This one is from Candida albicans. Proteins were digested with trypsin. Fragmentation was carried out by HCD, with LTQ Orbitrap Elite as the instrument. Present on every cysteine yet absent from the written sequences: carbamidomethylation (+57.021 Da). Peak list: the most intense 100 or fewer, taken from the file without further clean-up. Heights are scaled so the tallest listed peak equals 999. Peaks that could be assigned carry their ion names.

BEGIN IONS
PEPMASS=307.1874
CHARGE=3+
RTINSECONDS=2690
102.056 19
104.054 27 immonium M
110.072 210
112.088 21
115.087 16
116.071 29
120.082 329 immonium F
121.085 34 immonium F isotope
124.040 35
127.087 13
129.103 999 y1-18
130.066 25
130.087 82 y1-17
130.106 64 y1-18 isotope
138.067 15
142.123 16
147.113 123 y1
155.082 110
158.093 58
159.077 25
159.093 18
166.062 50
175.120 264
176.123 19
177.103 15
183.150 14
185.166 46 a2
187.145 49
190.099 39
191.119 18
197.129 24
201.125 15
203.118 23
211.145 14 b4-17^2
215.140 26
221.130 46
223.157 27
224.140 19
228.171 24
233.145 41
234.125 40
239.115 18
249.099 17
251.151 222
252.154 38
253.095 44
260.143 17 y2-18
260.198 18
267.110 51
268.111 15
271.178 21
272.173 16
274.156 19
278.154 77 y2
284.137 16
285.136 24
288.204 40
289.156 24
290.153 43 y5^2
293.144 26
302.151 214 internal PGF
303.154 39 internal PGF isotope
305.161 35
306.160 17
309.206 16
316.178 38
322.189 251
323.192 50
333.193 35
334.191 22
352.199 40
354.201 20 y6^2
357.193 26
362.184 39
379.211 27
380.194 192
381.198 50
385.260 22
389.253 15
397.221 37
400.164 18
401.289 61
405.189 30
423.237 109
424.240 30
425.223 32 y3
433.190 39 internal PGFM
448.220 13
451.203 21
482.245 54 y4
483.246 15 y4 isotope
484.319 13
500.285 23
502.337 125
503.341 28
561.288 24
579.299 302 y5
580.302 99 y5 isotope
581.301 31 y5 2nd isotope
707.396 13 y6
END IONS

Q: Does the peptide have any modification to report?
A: Nope.

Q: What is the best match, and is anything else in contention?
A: {"LVKPGFMK": 0.99}

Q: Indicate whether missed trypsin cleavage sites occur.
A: None were missed.

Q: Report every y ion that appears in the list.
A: y1, y2, y3, y4, y5 and y6.

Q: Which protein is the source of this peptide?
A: Mitochondrial 54S ribosomal protein MRPL50 (CAALFM_C207030CA, A0A1D8PHU0), residues 56 to 63.